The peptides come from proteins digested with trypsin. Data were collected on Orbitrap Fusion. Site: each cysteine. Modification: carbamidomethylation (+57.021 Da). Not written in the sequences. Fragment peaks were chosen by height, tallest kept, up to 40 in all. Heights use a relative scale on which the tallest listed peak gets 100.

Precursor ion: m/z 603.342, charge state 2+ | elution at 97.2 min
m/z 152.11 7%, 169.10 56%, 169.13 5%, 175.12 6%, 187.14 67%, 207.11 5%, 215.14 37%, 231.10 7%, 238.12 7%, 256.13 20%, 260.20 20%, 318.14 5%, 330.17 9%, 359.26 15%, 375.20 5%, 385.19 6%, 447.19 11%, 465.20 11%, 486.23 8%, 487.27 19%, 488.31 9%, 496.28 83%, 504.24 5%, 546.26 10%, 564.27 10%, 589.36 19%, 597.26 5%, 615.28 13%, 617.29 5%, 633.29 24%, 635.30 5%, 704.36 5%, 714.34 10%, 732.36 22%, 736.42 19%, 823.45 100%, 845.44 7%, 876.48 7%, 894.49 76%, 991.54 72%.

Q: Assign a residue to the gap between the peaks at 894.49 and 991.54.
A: The residue matching the gap of 97.05 is proline (P), residue mass 97.05.

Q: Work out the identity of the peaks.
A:
| m/z | ion |
|---|---|
| 169.10 | int PA |
| 187.14 | a2 |
| 215.14 | b2 |
| 231.10 | int TE |
| 238.12 | int PAS-H2O |
| 256.13 | int PAS |
| 260.20 | y2 |
| 330.17 | int TEV |
| 359.26 | y3 |
| 465.20 | int SFTE |
| 487.27 | y9-H2O++ |
| 488.31 | y4 |
| 496.28 | y9++ |
| 504.24 | int PASFT |
| 589.36 | y5 |
| 633.29 | int PASFTE |
| 736.42 | y6 |
| 823.45 | y7 |
| 876.48 | y8-H2O |
| 894.49 | y8 |
| 991.54 | y9 |

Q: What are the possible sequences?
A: ITPASFTEVLK
Conf.: 99%
Next best: none in contention

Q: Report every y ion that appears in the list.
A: y2, y3, y4, y5, y6, y7, y8 and y9.